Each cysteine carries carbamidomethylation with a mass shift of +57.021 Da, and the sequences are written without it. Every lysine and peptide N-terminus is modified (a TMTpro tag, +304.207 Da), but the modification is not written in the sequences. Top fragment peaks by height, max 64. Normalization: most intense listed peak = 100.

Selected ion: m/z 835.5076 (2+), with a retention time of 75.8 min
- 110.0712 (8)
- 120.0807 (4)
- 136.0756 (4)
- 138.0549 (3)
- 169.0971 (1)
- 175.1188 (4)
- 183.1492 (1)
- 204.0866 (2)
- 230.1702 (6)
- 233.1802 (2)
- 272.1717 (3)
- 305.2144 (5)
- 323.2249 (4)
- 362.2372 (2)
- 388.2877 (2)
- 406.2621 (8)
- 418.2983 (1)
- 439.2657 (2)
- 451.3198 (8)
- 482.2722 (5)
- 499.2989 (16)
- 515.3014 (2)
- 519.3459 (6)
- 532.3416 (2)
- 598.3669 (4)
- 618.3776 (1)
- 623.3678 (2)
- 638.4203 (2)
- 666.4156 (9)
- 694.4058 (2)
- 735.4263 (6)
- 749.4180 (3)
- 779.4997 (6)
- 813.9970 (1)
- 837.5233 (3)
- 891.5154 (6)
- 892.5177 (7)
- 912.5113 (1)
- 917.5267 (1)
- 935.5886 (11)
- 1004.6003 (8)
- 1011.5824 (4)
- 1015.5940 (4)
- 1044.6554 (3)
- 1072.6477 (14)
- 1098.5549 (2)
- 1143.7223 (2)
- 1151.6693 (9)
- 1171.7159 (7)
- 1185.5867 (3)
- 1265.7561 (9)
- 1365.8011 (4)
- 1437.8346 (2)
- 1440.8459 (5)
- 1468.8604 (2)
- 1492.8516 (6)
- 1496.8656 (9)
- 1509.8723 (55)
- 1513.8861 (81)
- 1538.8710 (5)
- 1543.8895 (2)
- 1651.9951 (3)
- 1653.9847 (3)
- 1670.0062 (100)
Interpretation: TLFIGVHVPLGGR (0.99)
Formula: C72[13C]7H129N19[15N]2O18
Precursor mass error: +0.4 ppm
Cleavages seen: 8 of 12
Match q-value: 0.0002
Neutral mass: 1669.001 Da
Interpreted peaks:
m/z 1670.0062: prec
m/z 499.2989: y5
m/z 1072.6477: b7
m/z 935.5886: b6
m/z 1151.6693: y11
m/z 666.4156: b3
m/z 1004.6003: y10
m/z 110.0712: immonium H
m/z 406.2621: b1
m/z 1171.7159: b8
m/z 519.3459: b2
m/z 735.4263: y7
m/z 779.4997: b4
m/z 891.5154: y9
m/z 305.2144: whole tag
m/z 482.2722: y5-NH3
m/z 175.1188: y1
m/z 120.0807: immonium F
m/z 598.3669: y6
m/z 1044.6554: a7
m/z 638.4203: a3
m/z 1143.7223: a8

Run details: Organism of origin: Rattus norvegicus. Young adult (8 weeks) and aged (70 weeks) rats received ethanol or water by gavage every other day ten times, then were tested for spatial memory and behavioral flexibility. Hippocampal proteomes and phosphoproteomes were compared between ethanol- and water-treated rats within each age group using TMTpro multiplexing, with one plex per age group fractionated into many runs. Sample details: material: hippocampus; time: young adult (8 weeks old at start); tmt mix: ethanol gavage and water gavage rats; fraction: 24. Protein cleavage by trypsin. Which instrument? Q Exactive HF.